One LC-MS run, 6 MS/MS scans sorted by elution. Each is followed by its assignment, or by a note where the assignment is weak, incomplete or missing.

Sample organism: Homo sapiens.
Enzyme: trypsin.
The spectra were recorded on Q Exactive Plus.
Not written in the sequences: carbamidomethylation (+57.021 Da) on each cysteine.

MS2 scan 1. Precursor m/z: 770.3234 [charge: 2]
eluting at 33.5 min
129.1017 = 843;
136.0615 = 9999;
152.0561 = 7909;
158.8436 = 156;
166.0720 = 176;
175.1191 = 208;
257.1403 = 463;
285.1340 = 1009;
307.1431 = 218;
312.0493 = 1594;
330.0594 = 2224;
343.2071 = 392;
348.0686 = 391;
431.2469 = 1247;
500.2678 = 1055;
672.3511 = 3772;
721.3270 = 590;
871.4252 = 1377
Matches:
1) HFEASCGQLS[Phospho]PAR	toss-up
2) HFEAS[Phospho]CGQLSPAR	long shot
The site of the modification is ambiguous.
Ion assignments for the first candidate: 285.13 [b2], 721.33 [prec-H3PO4++], 257.14 [a2], 343.21 [y3], 175.12 [y1]

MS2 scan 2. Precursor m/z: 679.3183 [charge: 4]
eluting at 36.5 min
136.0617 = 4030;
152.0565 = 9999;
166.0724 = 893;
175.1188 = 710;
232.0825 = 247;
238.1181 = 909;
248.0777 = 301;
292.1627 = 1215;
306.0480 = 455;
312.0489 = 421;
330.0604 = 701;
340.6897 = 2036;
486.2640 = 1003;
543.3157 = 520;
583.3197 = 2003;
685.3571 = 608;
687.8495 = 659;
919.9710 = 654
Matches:
1) SS[Phospho]PKT[Phospho]PPRRPVPVADCEPPPVDR	long shot
2) S[Phospho]S[Phospho]PKTPPRRPVPVADCEPPPVDR	long shot
3) S[Phospho]SPKT[Phospho]PPRRPVPVADCEPPPVDR	long shot
The site of the modification is ambiguous.
Ion assignments for the first candidate: 340.69 [y6++], 583.32 [y5], 292.16 [y5++], 486.26 [y4], 175.12 [y1], 685.36 [y18+++], 232.08 [b4-NH3++]

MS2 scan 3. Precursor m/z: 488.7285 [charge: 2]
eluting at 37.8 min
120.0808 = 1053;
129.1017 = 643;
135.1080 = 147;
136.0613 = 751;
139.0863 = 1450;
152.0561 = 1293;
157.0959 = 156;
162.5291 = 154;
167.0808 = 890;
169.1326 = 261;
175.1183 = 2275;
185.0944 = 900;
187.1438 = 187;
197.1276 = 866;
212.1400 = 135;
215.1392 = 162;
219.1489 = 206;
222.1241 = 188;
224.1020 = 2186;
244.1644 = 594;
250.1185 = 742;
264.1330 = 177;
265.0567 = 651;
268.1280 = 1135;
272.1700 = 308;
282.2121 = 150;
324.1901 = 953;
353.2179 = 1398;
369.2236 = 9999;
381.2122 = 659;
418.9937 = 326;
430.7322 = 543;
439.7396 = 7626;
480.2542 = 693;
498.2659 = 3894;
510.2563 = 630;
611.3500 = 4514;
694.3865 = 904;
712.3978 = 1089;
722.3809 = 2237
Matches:
1) S[Phospho]PTLEPPR	near certain
Ion assignments: 369.22 [y3], 439.74 [prec-H3PO4++], 611.35 [y5], 498.27 [y4], 175.12 [y1], 268.13 [b3-H3PO4], 712.40 [y6], 694.39 [y6-H2O], 167.08 [b2-H3PO4], 197.13 [internal TL-H2O], 480.25 [y4-H2O], 381.21 [b4-H3PO4], 265.06 [b2], 510.26 [b5-H3PO4], 272.17 [y2], 187.14 [internal TL-CO], 215.14 [internal TL]

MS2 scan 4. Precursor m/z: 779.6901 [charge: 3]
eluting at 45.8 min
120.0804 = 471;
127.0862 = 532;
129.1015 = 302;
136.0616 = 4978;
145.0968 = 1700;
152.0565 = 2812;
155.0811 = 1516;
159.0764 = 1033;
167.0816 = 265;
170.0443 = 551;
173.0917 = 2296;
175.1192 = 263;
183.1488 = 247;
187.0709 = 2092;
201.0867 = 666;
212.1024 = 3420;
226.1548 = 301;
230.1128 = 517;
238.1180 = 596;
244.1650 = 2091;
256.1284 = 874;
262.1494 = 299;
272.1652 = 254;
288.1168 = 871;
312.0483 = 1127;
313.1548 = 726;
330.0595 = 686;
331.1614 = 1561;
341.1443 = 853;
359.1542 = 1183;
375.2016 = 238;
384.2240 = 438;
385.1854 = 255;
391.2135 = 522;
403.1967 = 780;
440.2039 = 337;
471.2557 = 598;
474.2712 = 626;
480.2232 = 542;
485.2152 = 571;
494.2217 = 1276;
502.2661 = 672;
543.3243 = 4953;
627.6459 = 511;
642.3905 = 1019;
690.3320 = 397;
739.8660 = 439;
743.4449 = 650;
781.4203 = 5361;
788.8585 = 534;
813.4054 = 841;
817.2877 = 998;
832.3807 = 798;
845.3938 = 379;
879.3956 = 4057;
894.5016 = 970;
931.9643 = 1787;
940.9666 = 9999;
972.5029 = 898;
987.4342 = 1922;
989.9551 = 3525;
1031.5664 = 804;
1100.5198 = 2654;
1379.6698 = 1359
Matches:
1) ATGEPGTFVCTSHLPAAASAS[Phospho]PK	very likely
2) ATGEPGTFVCTSHLPAAAS[Phospho]ASPK	long shot
The site of the modification is ambiguous.
Ion assignments for the first candidate: 940.97 [y19-H3PO4++], 781.42 [y9-H3PO4], 879.40 [y9], 989.96 [y19++], 212.10 [b3-H2O], 173.09 [b2], 187.07 [internal GE], 244.17 [y2], 145.10 [a2], 331.16 [a4], 155.08 [b2-H2O], 1379.67 [y14-H3PO4], 359.15 [b4], 159.08 [internal TG], 894.50 [y10-H3PO4], 256.13 [internal PGT], 288.12 [internal TGE], 341.14 [b4-H2O], 813.41 [y16-H3PO4++], 1031.57 [y11-H3PO4], 403.20 [internal PGTF], 502.27 [internal PGTFV], 471.26 [y5-H3PO4], 238.12 [internal PGT-H2O], 788.86 [y15++], 391.21 [y9-H3PO4++], 230.11 [b3], 120.08 [immonium F], 739.87 [y15-H3PO4++], 384.22 [y4-H3PO4], 690.33 [y14-H3PO4++], 440.20 [y9++], 129.10 [y1-H2O], 226.15 [y2-H2O]

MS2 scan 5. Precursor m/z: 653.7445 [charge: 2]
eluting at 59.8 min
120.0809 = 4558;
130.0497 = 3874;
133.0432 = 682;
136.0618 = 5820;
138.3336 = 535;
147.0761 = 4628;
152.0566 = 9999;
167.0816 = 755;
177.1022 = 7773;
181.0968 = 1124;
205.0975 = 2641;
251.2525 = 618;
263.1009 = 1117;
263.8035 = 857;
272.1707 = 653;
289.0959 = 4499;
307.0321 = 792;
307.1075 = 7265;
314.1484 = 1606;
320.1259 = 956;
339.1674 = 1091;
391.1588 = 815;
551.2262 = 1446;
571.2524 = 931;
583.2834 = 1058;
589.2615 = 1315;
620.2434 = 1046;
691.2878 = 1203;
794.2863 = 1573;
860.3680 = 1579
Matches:
1) GFDPTAS[Phospho]PFCQ	near certain
Ion assignments: 177.10 [a2], 307.11 [y2], 147.08 [y1], 120.08 [immonium F], 289.10 [y2-H2O], 130.05 [y1-NH3], 205.10 [b2], 551.23 [y4], 589.26 [b6], 691.29 [y6-H3PO4], 263.10 [internal FD], 620.24 [y5-H3PO4], 320.13 [b3], 571.25 [b6-H2O], 133.04 [immonium C(cam)]

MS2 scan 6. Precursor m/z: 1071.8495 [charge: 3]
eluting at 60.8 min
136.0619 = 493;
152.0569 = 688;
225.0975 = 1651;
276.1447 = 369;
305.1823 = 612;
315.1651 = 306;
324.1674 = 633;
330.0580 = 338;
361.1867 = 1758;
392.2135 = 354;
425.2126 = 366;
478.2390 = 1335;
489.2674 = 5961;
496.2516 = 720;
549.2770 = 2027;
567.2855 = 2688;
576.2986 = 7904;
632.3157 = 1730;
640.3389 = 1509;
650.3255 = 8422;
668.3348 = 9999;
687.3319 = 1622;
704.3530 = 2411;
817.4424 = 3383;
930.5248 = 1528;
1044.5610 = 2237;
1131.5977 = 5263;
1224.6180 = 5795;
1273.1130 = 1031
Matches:
1) HSVTAATPPPS[Phospho]PTSGESGDLLSNLLQSPSSAK	toss-up
2) HSVTAATPPPSPTSGES[Phospho]GDLLSNLLQSPSSAK	long shot
3) HSVTAATPPPSPTS[Phospho]GESGDLLSNLLQSPSSAK	long shot
4) HSVTAATPPPSPT[Phospho]SGESGDLLSNLLQSPSSAK	long shot
The site of the modification is ambiguous.
Ion assignments for the first candidate: 668.33 [b7], 650.33 [b7-H2O], 576.30 [y6], 489.27 [y5], 1224.62 [y25-H3PO4++], 1131.60 [y11], 817.44 [y8], 567.29 [b6], 704.35 [y7], 1044.56 [y10], 549.28 [b6-H2O], 225.10 [b2], 687.33 [y7-NH3], 930.52 [y9], 640.34 [a7], 478.24 [b5-H2O], 496.25 [b5], 324.17 [b3], 305.18 [y3], 425.21 [b4], 392.21 [y4], 315.17 [internal LSN]